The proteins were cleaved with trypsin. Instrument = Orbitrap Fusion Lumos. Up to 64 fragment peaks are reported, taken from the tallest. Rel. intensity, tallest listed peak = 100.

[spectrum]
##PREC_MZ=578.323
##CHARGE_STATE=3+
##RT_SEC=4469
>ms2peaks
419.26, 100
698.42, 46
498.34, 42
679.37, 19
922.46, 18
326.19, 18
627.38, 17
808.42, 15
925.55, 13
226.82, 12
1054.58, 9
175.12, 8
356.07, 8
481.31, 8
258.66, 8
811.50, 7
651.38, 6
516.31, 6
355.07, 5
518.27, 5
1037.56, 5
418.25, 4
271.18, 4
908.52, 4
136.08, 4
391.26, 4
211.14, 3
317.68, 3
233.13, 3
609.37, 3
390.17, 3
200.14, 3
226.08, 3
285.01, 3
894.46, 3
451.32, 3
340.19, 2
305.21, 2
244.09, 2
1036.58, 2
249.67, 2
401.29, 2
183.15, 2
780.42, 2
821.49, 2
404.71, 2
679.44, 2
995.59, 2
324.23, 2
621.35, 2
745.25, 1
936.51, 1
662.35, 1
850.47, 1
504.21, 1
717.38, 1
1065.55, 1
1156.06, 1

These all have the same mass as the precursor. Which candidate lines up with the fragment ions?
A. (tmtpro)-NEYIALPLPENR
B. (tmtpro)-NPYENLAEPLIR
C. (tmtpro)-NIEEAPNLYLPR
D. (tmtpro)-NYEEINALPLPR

Choose B, (tmtpro)-NPYENLAEPLIR. Matched b and y ion counts: 2 for A, 14 for B, 2 for C and 2 for D.

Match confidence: 0.99
Labelled peaks: 136.08 is Imm-Y | 175.12 is y1 | 183.15 is int(PL-CO) | 211.14 is int(PL) | 226.08 is int(EN-H2O) | 244.09 is int(EN) | 249.67 is y4^2 | 271.18 is y2-NH3 | 305.21 is cleaved tag | 324.23 is int(PLI) | 390.17 is int(PYE) | 391.26 is a1 | 401.29 is y3 | 419.26 is b1 | 481.31 is y4-NH3 | 498.34 is y4 | 504.21 is int(PYEN) | 516.31 is b2 | 609.37 is y5-H2O | 627.38 is y5 | 651.38 is a3 | 662.35 is b3-NH3 | 679.37 is b3 | 698.42 is y6 | 780.42 is a4 | 808.42 is b4 | 811.50 is y7 | 894.46 is a5 | 908.52 is y8-NH3 | 922.46 is b5 | 925.55 is y8 | 1036.58 is y9-H2O | 1037.56 is y9-NH3 | 1054.58 is y9